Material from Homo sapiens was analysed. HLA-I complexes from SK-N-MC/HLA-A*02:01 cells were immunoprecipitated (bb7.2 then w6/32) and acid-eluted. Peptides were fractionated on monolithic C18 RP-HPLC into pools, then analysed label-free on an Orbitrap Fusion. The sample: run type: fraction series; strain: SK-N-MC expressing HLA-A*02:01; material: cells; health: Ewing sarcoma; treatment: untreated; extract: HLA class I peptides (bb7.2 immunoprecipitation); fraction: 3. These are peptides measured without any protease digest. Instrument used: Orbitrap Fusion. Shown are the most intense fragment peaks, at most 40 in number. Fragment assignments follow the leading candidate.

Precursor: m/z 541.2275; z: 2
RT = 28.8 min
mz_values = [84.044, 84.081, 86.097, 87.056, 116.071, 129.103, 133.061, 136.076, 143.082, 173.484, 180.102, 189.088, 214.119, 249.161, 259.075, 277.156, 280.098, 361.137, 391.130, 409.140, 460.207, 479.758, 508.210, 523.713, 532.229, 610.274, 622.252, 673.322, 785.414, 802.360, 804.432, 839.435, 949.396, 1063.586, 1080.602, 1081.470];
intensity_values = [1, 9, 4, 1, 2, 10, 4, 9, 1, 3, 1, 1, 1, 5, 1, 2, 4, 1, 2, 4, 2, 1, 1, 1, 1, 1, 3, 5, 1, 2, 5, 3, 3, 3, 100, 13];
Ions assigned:
immonium E-H2O 84.04
immonium N 87.06
y1 133.06
b2 189.09
y2 280.10
b4 361.14
y3-H2O 391.13
y3 409.14
b5 460.21
y4 508.21
prec-H2O^2 532.23
y5 622.25
b7 673.32
b8 802.36
b9 949.40
Best hit: STGDVNVEM(+15.99)N
Probability: 99%
Modified residues: oxidation on M9
Formula: C41H68N12O20S
Precursor error: +1.0 ppm
Bonds covered: 7 of 9
Neutral mass: 1080.440 Da